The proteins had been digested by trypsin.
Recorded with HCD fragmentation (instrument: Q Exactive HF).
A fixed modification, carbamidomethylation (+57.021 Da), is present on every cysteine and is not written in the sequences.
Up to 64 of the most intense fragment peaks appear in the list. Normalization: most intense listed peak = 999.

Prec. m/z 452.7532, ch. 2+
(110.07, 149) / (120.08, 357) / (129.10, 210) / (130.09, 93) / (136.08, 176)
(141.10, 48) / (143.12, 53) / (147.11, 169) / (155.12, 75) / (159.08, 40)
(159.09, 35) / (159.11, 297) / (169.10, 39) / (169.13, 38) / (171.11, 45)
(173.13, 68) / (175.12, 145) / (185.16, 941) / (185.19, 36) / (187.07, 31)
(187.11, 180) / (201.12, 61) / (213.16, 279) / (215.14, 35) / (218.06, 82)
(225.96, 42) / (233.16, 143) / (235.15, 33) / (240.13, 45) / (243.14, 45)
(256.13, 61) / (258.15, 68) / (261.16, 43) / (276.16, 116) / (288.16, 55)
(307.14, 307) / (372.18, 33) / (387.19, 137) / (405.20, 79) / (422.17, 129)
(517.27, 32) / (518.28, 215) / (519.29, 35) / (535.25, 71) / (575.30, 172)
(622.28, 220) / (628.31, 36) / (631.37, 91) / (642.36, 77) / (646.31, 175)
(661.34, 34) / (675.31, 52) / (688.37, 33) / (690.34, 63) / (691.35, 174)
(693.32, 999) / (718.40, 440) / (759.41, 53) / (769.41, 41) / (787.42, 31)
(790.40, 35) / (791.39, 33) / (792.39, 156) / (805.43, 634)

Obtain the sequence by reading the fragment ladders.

For precursor m/z 452.7532 and charge 2+: neutral mass 903.492 Da.

y ions, from the C-terminus, starting at water plus a proton (19.018):
y1 147.11: +128.09 = K
y2 276.16: +129.05 = E
y3 405.20: +129.04 = E
y4 518.28: +113.08 = L/I
y5 631.37: +113.09 = L/I
y6 718.40: +87.03 = S
y7 805.43: +87.03 = S
From the last y ion up to MH+: 99.07 = V

We match the spectrum to VSSILEEK, calculated mass 903.491 Da. Telling L from I takes more than these masses.

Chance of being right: 99%
Labelled peaks:
| m/z | ion |
|---|---|
| 147.11 | y1 |
| 276.16 | y2 |
| 405.20 | y3 |
| 518.28 | y4 |
| 631.37 | y5 |
| 718.40 | y6 |
| 805.43 | y7 |
| 187.11 | b2 |
| 129.10 | y1-H2O |
| 130.09 | y1-NH3 |
| 258.15 | y2-H2O |
| 387.19 | y3-H2O |
| 787.42 | y7-H2O |
| 169.10 | b2-H2O |
| 256.13 | b3-H2O |
| 159.11 | a2 |
| 288.16 | internal SSI |
| 372.18 | internal LEE |